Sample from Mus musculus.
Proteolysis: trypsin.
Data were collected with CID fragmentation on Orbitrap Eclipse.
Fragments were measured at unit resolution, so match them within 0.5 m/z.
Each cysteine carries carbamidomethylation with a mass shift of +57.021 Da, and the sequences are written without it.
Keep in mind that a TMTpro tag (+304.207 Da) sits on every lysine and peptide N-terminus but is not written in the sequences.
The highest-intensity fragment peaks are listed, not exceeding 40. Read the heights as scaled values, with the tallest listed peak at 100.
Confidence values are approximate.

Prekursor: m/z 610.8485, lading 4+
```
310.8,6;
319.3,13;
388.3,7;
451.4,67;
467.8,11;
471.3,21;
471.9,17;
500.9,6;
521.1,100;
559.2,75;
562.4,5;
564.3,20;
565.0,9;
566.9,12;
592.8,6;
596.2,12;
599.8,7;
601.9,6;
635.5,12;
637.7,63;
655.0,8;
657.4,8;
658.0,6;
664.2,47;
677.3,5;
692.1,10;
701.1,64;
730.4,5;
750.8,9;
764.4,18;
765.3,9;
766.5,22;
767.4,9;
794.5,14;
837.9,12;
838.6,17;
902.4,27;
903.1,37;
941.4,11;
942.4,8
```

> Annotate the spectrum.
y2^2 (319.3) | y1 (451.4) | y6^3 (467.8) | y7^3 (500.9) | b6^2 (521.1) | b7^2 (564.3) | y4^2 (599.8) | y2 (637.7) | y5^2 (657.4) | y6-H2O^2 (692.1) | y6^2 (701.1) | y7^2 (750.8) | y3 (766.5) | y3 13C (767.4) | b4 (794.5) | b9^2 (837.9) | b10^2 (902.4) | b5 (941.4) | b5 13C (942.4)

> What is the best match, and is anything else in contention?
DFINFVSDKEWK (very high, 99%)

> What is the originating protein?
Thioredoxin-related transmembrane protein 1 (Tmx1, Q8VBT0), residues 122 to 133.

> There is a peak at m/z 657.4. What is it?
m/z 657.4 corresponds to y5^2, i.e. the last 5 residues (DKEWK), charge 2+.